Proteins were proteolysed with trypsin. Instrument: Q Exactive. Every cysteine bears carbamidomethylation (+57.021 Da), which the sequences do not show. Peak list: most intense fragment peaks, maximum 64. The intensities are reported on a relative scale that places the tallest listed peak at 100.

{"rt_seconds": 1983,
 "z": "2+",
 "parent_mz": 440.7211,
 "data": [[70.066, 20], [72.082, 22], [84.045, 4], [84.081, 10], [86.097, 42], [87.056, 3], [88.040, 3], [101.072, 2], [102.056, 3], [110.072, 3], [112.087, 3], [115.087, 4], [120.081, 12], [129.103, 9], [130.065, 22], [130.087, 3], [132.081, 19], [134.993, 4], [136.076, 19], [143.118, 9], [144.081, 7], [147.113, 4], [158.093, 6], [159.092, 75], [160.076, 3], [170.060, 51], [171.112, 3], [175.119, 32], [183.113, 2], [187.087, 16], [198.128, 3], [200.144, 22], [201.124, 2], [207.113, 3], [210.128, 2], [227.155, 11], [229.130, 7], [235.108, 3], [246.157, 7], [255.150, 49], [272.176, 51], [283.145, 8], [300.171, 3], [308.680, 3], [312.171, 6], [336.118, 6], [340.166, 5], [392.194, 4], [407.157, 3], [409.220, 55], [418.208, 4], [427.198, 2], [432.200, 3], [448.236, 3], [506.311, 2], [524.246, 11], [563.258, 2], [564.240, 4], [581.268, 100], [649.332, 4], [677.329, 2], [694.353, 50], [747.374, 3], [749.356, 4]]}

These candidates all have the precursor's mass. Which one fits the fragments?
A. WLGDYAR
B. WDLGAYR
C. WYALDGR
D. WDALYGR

A, that is, WLGDYAR. In terms of matched b and y ions, the counts are 7 for A, 3 for B, 2 for C and 2 for D.

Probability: 99%
Interpreted peaks: 86.10 Imm-L/I; 88.04 Imm-D; 112.09 Imm-R-NH3; 136.08 Imm-Y; 143.12 int LG-CO; 158.09 y_1-NH3; 159.09 Imm-W; 171.11 int LG; 175.12 y_1; 207.11 int YA-CO; 229.13 y_2-NH3; 235.11 int YA; 246.16 y_2; 272.18 a_2; 300.17 b_2; 336.12 int GDY; 392.19 y_3-NH3; 407.16 int GDYA; 409.22 y_3; 524.25 y_4; 563.26 y_5-H2O; 564.24 y_5-NH3; 581.27 y_5; 677.33 y_6-NH3; 694.35 y_6